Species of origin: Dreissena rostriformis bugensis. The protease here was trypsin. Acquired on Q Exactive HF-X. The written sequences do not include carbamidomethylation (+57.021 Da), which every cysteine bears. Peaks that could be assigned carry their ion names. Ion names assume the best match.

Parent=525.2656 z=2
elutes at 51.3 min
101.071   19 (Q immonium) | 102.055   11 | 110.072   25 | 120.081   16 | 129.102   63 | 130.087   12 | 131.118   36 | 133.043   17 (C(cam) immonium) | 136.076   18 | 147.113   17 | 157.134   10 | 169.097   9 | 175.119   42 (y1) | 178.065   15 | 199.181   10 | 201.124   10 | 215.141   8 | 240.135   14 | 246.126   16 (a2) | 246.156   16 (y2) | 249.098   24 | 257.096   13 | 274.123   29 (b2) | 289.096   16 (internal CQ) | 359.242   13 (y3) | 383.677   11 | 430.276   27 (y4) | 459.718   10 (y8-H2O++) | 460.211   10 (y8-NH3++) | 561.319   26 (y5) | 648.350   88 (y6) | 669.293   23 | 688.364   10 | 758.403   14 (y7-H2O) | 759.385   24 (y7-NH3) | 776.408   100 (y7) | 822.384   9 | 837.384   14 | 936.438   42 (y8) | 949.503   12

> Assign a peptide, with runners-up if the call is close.
ICQSMAIAR
Match confidence: 0.99
Other candidates: none